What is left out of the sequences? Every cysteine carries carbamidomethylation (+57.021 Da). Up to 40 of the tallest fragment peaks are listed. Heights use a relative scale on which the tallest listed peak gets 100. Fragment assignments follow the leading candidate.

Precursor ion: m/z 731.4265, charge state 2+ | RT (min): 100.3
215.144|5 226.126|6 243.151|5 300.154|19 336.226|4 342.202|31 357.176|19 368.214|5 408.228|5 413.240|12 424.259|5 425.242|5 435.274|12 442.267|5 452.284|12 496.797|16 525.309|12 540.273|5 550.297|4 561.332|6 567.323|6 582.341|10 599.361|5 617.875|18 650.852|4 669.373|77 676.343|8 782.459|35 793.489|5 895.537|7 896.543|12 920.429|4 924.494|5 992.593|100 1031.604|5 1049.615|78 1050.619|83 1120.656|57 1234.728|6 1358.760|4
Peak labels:
435.274,y3
582.341,y4
669.373,y5
782.459,y6
895.537,y7
992.593,y8
496.797,y8^2
1049.615,y9
525.309,y9^2
1120.656,y10
342.202,b3
413.240,b4
567.323,b6
793.489,b8
1031.604,y9-H2O
300.154,internal-DLA
357.176,internal-DLAG
408.228,internal-FLF
1050.619,y9 iso1
First choice: LDLAGPLLSFLFR
Probability: 99%
PTMs: none
Elemental formula: C71H112N16O17
Precursor mass error: -0.5 ppm
Bonds covered: 8 of 12
Precursor neutral mass: 1460.838 Da
Order not shown by the fragments: L1-L3, L11-R13

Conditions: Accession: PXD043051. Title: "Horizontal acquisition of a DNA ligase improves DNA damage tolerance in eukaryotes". The origin of the sample is Adineta vaga. Proteolysis was carried out with trypsin. The mass spectrometer was timsTOF Pro.